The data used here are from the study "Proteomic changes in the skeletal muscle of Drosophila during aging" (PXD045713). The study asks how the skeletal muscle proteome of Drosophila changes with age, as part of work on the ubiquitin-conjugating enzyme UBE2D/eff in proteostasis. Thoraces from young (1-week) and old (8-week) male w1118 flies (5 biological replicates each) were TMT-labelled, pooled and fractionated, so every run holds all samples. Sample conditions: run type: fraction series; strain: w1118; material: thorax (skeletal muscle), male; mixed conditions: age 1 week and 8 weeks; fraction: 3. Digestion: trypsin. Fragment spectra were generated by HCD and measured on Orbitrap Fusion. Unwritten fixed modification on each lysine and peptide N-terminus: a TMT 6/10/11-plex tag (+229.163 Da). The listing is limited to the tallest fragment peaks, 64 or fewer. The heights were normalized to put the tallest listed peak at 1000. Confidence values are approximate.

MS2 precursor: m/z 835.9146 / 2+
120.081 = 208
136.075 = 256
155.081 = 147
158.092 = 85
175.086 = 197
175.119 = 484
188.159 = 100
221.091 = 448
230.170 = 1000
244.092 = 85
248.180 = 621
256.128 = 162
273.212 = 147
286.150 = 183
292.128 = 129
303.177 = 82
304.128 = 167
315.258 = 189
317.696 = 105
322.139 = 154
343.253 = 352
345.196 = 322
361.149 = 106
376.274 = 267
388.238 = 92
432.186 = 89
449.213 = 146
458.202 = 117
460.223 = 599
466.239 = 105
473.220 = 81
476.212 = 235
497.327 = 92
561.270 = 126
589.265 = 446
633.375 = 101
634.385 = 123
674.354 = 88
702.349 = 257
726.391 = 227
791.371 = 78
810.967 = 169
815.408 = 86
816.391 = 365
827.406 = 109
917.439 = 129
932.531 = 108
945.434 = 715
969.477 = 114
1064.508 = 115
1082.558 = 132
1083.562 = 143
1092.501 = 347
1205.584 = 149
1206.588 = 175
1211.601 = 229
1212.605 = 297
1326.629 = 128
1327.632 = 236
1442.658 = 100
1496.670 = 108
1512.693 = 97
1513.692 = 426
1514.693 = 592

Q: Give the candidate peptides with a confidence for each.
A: DDELNEFLYQR [99%]

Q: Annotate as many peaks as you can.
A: 230.170 = intact tag, 945.434 = b6, 460.223 = b2, 175.119 = y1, 589.265 = b3, 816.391 = b5, 1092.501 = b7, 345.196 = b1, 1212.605 = y9 isotope, 702.349 = b4, 136.075 = imm Y, 1211.601 = y9, 726.391 = y5, 120.081 = imm F, 286.150 = y2-NH3, 1206.588 = b8 isotope, 1205.584 = b8, 449.213 = y3-NH3, 1083.562 = y8 isotope, 1082.558 = y8, 917.439 = a6, 292.128 = int(YQ), 1326.629 = y10, 561.270 = a3, 1064.508 = a7, 969.477 = y7, 827.406 = prec-NH3(2+), 466.239 = y3, 674.354 = a4, 158.092 = y1-NH3, 244.092 = int(NE), 303.177 = y2